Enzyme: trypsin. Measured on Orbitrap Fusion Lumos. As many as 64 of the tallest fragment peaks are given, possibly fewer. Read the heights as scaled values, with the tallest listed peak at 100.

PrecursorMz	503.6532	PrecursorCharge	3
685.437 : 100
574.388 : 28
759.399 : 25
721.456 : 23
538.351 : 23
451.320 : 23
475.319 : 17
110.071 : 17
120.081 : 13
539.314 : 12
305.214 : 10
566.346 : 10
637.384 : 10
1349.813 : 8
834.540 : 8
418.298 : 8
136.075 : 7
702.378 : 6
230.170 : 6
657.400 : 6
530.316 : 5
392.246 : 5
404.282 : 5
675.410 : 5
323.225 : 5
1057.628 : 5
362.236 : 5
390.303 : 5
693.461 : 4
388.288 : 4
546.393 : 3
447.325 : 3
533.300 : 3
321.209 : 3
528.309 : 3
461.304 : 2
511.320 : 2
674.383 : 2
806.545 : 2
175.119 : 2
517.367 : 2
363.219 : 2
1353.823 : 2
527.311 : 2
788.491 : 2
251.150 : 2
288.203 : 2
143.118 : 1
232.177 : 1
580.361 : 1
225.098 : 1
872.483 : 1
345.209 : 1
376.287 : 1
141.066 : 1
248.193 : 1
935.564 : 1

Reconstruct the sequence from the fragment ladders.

Precursor: m/z 503.6532; charge: 3+; neutral mass: 1507.938 Da.

Reading the y ions from the C-terminus, with water plus a proton (19.018) as the start:
y1 451.320: +432.302 = K(+304.21)
y2 538.351: +87.031 = S
y3 675.410: +137.059 = H
y4 788.491: +113.081 = L/I
y5 935.564: +147.073 = F
Between the last y ion and the whole peptide (MH+): 573.38 = a gap, perhaps L/I + R, after taking off the terminal +304.21

b series, N-terminal residue first, counted from a proton (1.007):
b1 362.236: +361.229 = G with the terminal +304.21
b2 475.319: +113.083 = L/I
b3 574.388: +99.069 = V
b4 721.456: +147.068 = F
b5 834.540: +113.084 = L/I
(MH+ - H2O) less the final b ion: 656.39 = an open gap

Result: [TMTpro]-GLVFLHSK[TMTpro], 1507.937 Da (calculated). These steps cannot tell L from I.

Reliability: near certain, 99%
Marked peaks:
b(3) 574.388
b(4) 721.456
y(2) 538.351
y(1) 451.320
b(2) 475.319
H immonium 110.071
F immonium 120.081
whole tag 305.214
b(5) 834.540
y(3)-H2O 657.400
y(3) 675.410
b(1) 362.236
a(4) 693.461
a(3) 546.393
a(2) 447.325
a(5) 806.545
y(4) 788.491
y(5) 935.564